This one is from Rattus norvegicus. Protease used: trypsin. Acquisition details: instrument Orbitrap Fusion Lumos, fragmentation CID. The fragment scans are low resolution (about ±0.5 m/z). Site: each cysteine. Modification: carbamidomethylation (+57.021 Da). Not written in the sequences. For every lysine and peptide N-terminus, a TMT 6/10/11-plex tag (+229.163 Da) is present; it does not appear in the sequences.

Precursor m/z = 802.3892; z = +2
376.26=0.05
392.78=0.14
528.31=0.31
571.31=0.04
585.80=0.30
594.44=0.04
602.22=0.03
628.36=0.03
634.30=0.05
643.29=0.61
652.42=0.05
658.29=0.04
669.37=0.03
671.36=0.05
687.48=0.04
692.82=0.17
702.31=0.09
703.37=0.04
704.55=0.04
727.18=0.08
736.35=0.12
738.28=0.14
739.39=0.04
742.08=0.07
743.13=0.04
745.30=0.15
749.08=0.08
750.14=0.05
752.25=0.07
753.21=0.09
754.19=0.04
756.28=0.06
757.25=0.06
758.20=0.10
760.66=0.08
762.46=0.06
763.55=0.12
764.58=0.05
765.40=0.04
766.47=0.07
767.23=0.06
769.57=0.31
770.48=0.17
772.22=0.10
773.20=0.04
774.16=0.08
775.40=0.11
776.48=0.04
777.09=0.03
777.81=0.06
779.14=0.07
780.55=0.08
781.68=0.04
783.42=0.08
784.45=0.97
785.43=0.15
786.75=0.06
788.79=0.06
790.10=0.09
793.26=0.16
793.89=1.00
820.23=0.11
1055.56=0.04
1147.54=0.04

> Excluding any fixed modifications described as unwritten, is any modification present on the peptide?
Nope.

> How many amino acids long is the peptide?
13 residues in total.

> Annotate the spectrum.
820.23: y8
669.37: b4
784.45: b5
1055.56: b8
528.31: b8^2
585.80: b9^2
643.29: b10^2
692.82: b11^2
736.35: b12^2
652.42: b4-NH3
766.47: b5-H2O
793.26: prec-H2O^2
785.43: b5+i

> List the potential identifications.
1. RVPSDVGDDDVSN (confidence 99%)

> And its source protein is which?
Syndecan-4 (Sdc4, P34901), residues 119 to 131.

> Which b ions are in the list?
b4, b5, b8, b9, b10, b11 and b12.